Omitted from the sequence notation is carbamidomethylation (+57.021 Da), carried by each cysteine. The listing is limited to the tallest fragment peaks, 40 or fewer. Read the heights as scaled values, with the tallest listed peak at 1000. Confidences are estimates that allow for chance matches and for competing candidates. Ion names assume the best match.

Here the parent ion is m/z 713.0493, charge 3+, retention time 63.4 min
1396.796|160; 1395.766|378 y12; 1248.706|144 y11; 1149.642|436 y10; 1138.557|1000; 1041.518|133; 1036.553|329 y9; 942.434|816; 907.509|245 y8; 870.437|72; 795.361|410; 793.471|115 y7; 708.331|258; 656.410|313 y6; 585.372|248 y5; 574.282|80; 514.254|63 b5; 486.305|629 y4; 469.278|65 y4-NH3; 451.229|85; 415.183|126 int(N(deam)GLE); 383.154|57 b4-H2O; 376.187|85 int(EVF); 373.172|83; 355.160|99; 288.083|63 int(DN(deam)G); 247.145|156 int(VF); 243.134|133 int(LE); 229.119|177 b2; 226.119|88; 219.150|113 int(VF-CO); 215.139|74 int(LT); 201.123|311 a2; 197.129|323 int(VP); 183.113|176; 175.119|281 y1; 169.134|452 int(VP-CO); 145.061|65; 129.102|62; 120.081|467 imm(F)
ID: LDN(deam)GLEVFVLENHAVPLTR, probability 95%
Molecular formula: C96H153N25O30
Intensity explained: 62%
Bond coverage: 12 of 18
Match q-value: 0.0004
Source protein: Peptidase M16 domain-containing protein (TPE_0593, S6A825)
Position in protein: 39-57

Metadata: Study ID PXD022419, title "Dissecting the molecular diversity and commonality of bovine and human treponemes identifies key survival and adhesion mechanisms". The sample: organism: Treponema pedis; material: cell pellet. Digested with trypsin. Analysis was carried out on Q Exactive.